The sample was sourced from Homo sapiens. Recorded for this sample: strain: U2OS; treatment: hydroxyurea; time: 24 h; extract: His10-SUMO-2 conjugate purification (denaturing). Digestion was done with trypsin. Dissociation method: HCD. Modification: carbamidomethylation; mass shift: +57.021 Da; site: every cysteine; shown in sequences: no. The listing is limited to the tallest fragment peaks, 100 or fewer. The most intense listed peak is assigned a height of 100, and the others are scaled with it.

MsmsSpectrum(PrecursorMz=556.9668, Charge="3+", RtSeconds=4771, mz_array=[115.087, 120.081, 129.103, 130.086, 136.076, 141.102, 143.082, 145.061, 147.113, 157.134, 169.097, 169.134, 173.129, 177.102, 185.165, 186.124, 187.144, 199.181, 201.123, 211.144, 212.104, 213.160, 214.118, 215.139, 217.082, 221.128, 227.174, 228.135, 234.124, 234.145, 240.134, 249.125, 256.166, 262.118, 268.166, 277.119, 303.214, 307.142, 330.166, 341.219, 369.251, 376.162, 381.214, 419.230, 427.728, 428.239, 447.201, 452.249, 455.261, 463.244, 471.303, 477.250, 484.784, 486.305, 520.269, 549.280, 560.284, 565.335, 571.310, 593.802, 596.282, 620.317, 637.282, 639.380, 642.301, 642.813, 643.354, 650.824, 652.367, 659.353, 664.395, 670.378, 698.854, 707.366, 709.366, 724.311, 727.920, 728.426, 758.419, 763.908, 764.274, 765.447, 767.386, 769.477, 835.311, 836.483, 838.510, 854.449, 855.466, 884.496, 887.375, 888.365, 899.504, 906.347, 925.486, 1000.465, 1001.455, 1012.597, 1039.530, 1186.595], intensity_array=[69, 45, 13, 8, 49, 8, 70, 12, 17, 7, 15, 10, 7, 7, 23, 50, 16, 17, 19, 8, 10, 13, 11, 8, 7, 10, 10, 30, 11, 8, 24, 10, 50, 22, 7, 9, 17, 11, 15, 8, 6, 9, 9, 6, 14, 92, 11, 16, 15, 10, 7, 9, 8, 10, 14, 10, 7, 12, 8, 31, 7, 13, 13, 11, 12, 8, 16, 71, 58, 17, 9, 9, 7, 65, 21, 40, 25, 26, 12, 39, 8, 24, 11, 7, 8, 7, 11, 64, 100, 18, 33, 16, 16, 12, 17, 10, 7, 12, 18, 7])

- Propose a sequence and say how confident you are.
  1. (+43.01)-VLINFNAPNPQDRK (confident, 99%)

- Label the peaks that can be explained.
  115.09	a1
120.08	immonium F
129.10	y1-H2O
130.09	y1-NH3
143.08	b1
147.11	y1
256.17	b2
303.21	y2
341.22	LIN internal
369.25	b3
376.16	NFN internal
427.73	y7++
447.20	NFNA internal
463.24	y8++
520.27	y9++
593.80	y10++
643.35	y5
650.82	y11++
698.85	y12-NH3++
707.37	y12++
763.91	y13++
854.45	y7
925.49	y8
1039.53	y9
1186.60	y10

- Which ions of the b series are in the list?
  b1, b2 and b3.

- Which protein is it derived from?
  IQ motif and SEC7 domain-containing protein 1 (IQSEC1, Q6DN90), residues 838 to 851.